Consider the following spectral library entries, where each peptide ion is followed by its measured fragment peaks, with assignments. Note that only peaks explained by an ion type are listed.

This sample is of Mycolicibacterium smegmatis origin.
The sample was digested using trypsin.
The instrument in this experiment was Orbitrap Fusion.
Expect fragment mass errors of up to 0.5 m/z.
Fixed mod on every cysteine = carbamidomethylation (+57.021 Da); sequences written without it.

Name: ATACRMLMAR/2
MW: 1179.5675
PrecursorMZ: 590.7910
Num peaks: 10
155.1 160 b2-H2O
173.1 175 b2
175.1 476 y1
226.2 143 b3-H2O
227.1 208 b3-NH3
244.1 188 b3
559.9 999 b5
581.7 337 precursor-H2O^2
691.4 367 b6
937.5 261 y7
Confidence: almost certain

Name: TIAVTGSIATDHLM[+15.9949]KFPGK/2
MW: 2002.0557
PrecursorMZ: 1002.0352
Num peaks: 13
129.1 144 y1-H2O
147.1 128 y1
187.2 660 a2
204.2 168 y2
215.2 657 b2
286.2 878 b3
301.2 999 y3
357.2 129 a4
385.2 172 b4
448.2 213 y4
576.4 200 y5
859.8 130 y16^2
895.5 173 y17^2
Confidence: almost certain

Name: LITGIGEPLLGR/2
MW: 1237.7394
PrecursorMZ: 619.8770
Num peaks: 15
175.1 263 y1
199.2 999 a2
227.3 404 b2
232.1 198 y2
345.3 181 y3
367.2 191 b4-H2O
418.9 216 y8-H2O^2
555.3 625 y5 or b6
723.4 256 y7-H2O
741.5 648 y7
742.5 225 y7+i
854.5 256 y8
911.6 287 y9
1012.6 750 y10
1013.7 247 y10+i
Confidence: almost certain

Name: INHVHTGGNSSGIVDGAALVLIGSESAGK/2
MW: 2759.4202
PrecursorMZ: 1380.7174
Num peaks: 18
204.2 396 y2
275.1 370 y3
362.1 385 y4
365.2 562 b3
464.3 410 b4
473.2 393 y5-H2O
573.3 270 a5
578.2 255 y6
601.3 298 b5
635.3 999 y7
702.3 350 b6
748.4 874 y8
844.6 579 b18^2
861.4 783 y9
960.6 441 y10
1149.2 291 y25^2
1243.8 261 b26^2
1272.7 257 y14
Confidence: almost certain